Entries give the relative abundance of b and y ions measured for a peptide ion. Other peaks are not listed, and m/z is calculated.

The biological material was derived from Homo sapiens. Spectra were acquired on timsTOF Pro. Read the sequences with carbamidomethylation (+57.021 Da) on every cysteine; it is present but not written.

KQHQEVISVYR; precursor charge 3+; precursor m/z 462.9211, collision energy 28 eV
524.283; 1000 "y4"
637.367; 695 "y5"
338.182; 650 "y2"
651.321; 594 "b5"
326.164; 462 "b5(2+)"
375.698; 431 "b6(2+)"
437.251; 350 "y3"
525.291; 335 "b9(2+)"
497.272; 325 "y8(2+)"
522.278; 325 "b4"
863.473; 239 "b7"
736.435; 228 "y6"
750.389; 188 "b6"
394.220; 107 "b3"

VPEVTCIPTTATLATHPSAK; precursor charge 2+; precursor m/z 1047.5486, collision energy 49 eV
425.239; 1000 "b4"
326.171; 896 "b3"
686.318; 885 "b6"
640.341; 844 "y6"
526.287; 833 "b5"
711.378; 729 "y7"
799.402; 667 "b7"
402.235; 625 "y4"
197.128; 573 "b2"
1169.587; 542 "b11"
996.547; 531 "y10"
896.455; 479 "b8"
1555.804; 479 "b15"
539.294; 438 "y5"
305.182; 396 "y3"
1295.695; 365 "y13"
1270.635; 240 "b12"
1098.550; 219 "b10"
1097.595; 146 "y11"

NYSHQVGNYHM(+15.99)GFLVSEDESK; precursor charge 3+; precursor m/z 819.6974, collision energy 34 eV
600.763; 1000 "b10(2+)"
729.331; 632 "b6"
864.880; 607 "y15(2+)"
832.867; 598 "b14(2+)"
1046.973; 598 "y18(2+)"
776.325; 581 "b13(2+)"
278.114; 556 "b2"
363.187; 556 "y3"
978.444; 539 "y17(2+)"
674.280; 487 "b11(2+)"
882.402; 479 "b15(2+)"
1112.474; 479 "b19(2+)"
630.263; 470 "b5"
906.441; 461 "y8"
786.353; 453 "b7"
990.439; 419 "b17(2+)"
694.289; 402 "y6"
779.348; 402 "y13(2+)"
793.357; 342 "y7"
1053.510; 333 "y9"
1090.489; 299 "y19(2+)"
502.204; 256 "b4"
1047.952; 239 "b18(2+)"
607.257; 214 "y5"
478.214; 205 "y4"
914.415; 197 "y16(2+)"
1257.567; 197 "y11"
702.791; 111 "b12(2+)"
1063.459; 94 "b9"
1110.531; 94 "y10"

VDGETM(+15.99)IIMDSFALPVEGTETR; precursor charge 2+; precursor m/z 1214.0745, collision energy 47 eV
888.442; 1000 "y8"
1001.526; 929 "y9"
276.167; 693 "y2"
762.334; 606 "b7"
405.209; 559 "y3"
1219.632; 488 "y11"
649.250; 472 "b6"
563.278; 441 "y5"
791.389; 386 "y7"
1072.563; 386 "y10"
875.418; 354 "b8"
502.214; 339 "b5"
692.321; 331 "y6"
401.167; 315 "b4"
1121.485; 315 "b10"
1552.731; 315 "y14"
1539.707; 244 "b14"
1006.458; 236 "b9"
1421.691; 213 "y13"
506.257; 189 "y4"
1208.517; 102 "b11"
1426.623; 94 "b13"

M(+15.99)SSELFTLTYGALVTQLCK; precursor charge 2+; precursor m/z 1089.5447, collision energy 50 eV
235.075; 1000 "b2"
711.302; 766 "b6"
1152.608; 716 "y10"
564.233; 691 "b5"
451.149; 568 "b4"
925.434; 568 "b8"
548.286; 531 "y4"
1026.481; 481 "b9"
1246.566; 444 "b11"
649.334; 395 "y5"
989.545; 284 "y9"
748.402; 259 "y6"
1253.656; 247 "y11"

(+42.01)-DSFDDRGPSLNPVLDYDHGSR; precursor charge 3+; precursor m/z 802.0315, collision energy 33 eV
579.781; 1000 "y10(2+)"
636.802; 959 "y11(2+)"
481.720; 712 "y8(2+)"
367.664; 571 "y6(2+)"
510.207; 461 "b9(2+)"
571.258; 434 "y5"
262.151; 406 "y2"
849.349; 397 "y7"
1246.533; 384 "b11"
1080.509; 356 "y19(2+)"
1158.554; 356 "y10"
623.770; 347 "b11(2+)"
949.461; 338 "y17(2+)"
319.172; 324 "y3"
456.231; 311 "y4"
962.433; 311 "y8"
245.077; 306 "b2"
425.178; 306 "y7(2+)"
1132.491; 301 "b10"
721.831; 292 "b13(2+)"
835.322; 288 "b7"
891.948; 288 "y16(2+)"
734.322; 279 "y6"
672.297; 274 "b12(2+)"
693.344; 274 "y12(2+)"
1061.501; 269 "y9"
1019.406; 260 "b9"
932.374; 251 "b8"
778.300; 237 "b6"
507.172; 233 "b4"
1006.975; 210 "y18(2+)"
1071.972; 205 "b19(2+)"
566.749; 183 "b10(2+)"
1043.461; 160 "b18(2+)"
622.199; 155 "b5"
1272.597; 132 "y11"
1115.488; 46 "b20(2+)"

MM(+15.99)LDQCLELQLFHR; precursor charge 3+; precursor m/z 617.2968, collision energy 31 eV
572.330; 1000 "y4"
700.389; 703 "y5"
813.473; 562 "y6"
459.246; 394 "y3"
507.194; 394 "b4"
312.178; 361 "y2"
729.862; 329 "y11(2+)"
279.083; 297 "b2"
786.404; 297 "y12(2+)"
635.253; 293 "b5"
795.283; 277 "b6"
528.303; 265 "y8(2+)"
392.167; 257 "b3"
608.319; 221 "y9(2+)"
672.348; 197 "y10(2+)"
1055.600; 197 "y8"
350.698; 189 "y5(2+)"
407.240; 177 "y6(2+)"
908.367; 153 "b7"
1037.410; 145 "b8"
1343.689; 125 "y10"
1215.630; 88 "y9"
942.516; 80 "y7"
1150.494; 40 "b9"

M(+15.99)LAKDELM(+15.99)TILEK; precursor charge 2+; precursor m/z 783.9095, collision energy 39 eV
332.164; 1000 "b3"
502.324; 895 "y4"
389.239; 863 "y3"
261.127; 726 "b2"
276.155; 726 "y2"
704.328; 716 "b6"
460.259; 663 "b4"
992.533; 484 "y8"
1235.655; 442 "y10"
1306.692; 442 "y11"
1291.664; 421 "b11"
750.407; 316 "y6"
1107.560; 316 "y9"
863.491; 253 "y7"
603.371; 137 "y5"
575.286; 105 "b5"
964.448; 105 "b8"

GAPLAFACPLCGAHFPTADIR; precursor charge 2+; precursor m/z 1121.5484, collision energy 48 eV
672.367; 1000 "y6"
628.345; 627 "b7"
956.495; 451 "y8"
819.436; 343 "y7"
1084.553; 314 "y10"
288.203; 294 "y2"
557.308; 294 "b6"
339.203; 274 "b4"
1454.721; 108 "y13"

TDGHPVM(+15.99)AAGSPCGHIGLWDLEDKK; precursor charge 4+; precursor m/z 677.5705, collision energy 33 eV
413.182; 1000 "b8(2+)"
607.283; 740 "b6"
906.441; 471 "y16(2+)"
677.779; 467 "b14(2+)"
411.162; 434 "b4"
467.237; 426 "y7(2+)"
825.356; 413 "b8"
275.208; 405 "y2"
877.930; 401 "y15(2+)"
941.959; 384 "y17(2+)"
802.851; 372 "b16(2+)"
390.235; 368 "y3"
632.361; 368 "y5"
834.414; 343 "y14(2+)"
754.319; 331 "b7"
304.145; 322 "b6(2+)"
448.700; 322 "b9(2+)"
477.211; 322 "b10(2+)"
377.663; 318 "b7(2+)"
705.872; 306 "y12(2+)"
747.388; 306 "y6"
977.478; 293 "y18(2+)"
508.215; 273 "b5"
1149.056; 240 "y21(2+)"
933.468; 227 "y7"
520.727; 219 "b11(2+)"
831.362; 215 "b17(2+)"
896.393; 182 "b9"
1103.573; 169 "y9"
953.415; 157 "b10"
1050.996; 149 "y19(2+)"
1217.034; 124 "b23(2+)"
519.277; 120 "y4"
785.888; 116 "y13(2+)"
1038.457; 103 "b20(2+)"
1216.657; 54 "y10"
1040.447; 41 "b11"

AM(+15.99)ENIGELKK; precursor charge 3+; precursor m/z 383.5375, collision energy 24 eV
348.122; 1000 "b3"
388.292; 849 "y3"
517.334; 779 "y4"
801.483; 593 "y7"
465.766; 570 "y8(2+)"
687.440; 558 "y6"
462.165; 512 "b4"
575.249; 314 "b5"
574.356; 279 "y5"